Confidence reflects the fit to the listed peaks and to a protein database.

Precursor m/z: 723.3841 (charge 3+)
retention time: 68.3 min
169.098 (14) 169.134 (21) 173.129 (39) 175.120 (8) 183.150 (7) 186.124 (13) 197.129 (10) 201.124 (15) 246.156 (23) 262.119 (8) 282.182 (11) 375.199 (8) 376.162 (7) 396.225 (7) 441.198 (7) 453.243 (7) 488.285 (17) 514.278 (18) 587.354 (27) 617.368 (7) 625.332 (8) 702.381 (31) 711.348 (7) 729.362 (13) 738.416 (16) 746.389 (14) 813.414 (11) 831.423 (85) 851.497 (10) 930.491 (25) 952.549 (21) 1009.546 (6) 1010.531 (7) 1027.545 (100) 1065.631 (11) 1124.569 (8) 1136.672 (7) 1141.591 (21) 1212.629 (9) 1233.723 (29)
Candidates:
#1 TVFNNLGPLANPVEDVLEAR (secure)
PTMs: none; Molecular formula: C96H154N26O31; Mass error: +1.4 ppm; Backbone bonds with an ion: 12 of 19; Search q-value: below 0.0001; Precursor neutral mass: 2167.130 Da
Assignments: int(PV-CO) at 169.13, a2 at 173.13, y1 at 175.12, int(PV) at 197.13, b2 at 201.12, y2 at 246.16, int(FN) at 262.12, int(PLA) at 282.18, y3 at 375.20, int(FNN) at 376.16, int(PLAN) at 396.23, int(PVED) at 441.20, y4 at 488.29, y9++ at 514.28, y5 at 587.35, y6 at 702.38, b7-NH3 at 729.36, b7 at 746.39, y7-H2O at 813.41, y7 at 831.42, y8 at 930.49, b10-H2O at 1009.55, b10-NH3 at 1010.53, b11-NH3 at 1124.57, b11 at 1141.59, y11 at 1212.63

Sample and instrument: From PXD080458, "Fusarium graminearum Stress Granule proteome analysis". The specimen is from Fusarium graminearum. Conditions of this sample: extract: stress granule-enriched fraction. Enzyme used for proteolysis: trypsin. Analysis was carried out on Q Exactive.